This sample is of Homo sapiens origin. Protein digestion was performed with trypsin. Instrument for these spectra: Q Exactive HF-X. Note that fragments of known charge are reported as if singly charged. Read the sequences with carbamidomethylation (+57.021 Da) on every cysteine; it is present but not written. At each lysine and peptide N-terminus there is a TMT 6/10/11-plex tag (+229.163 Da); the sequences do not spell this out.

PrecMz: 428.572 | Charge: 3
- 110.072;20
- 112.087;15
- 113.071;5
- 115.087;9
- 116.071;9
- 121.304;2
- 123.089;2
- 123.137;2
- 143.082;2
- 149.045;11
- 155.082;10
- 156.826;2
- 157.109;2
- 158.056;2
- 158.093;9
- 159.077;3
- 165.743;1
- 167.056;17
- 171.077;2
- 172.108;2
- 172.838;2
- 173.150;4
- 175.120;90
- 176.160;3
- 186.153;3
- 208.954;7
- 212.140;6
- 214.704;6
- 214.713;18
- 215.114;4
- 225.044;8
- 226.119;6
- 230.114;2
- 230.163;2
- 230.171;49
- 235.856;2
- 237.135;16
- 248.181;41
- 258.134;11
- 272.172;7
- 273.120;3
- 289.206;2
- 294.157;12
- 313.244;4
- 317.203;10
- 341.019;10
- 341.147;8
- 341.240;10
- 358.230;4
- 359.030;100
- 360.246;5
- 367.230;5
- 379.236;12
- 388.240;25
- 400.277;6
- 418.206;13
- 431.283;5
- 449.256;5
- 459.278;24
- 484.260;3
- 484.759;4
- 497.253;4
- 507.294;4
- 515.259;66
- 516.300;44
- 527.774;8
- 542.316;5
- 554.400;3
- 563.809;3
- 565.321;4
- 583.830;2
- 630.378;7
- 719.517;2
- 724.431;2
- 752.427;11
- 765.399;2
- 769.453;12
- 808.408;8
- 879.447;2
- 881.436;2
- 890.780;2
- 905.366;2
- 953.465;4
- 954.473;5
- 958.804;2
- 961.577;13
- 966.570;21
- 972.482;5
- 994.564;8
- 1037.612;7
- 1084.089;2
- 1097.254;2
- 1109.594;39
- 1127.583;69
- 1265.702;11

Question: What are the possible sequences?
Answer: SAAGPRPGADR
How sure: 99%
Other candidates: n/a

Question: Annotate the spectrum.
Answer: 112.087 immonium R-NH3 | 157.109 y1-H2O | 158.093 y1-NH3 | 175.120 y1 | 226.119 int. AGP | 230.171 tag ion | 258.134 y5++ | 273.120 y2-NH3 | 289.206 a1 | 317.203 b1 | 341.147 int. PGAD | 360.246 a2 | 388.240 b2 | 418.206 y4 | 431.283 a3 | 459.278 b3 | 484.260 y10++ | 497.253 y5-H2O | 515.259 y5 | 516.300 b4 | 752.427 b6-NH3 | 769.453 b6 | 808.408 y8-NH3 | 879.447 y9-NH3 | 966.570 a9 | 994.564 b9 | 1109.594 b10

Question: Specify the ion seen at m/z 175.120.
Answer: What appears at m/z 175.120 is y1, namely the last residue (R), charge 1+.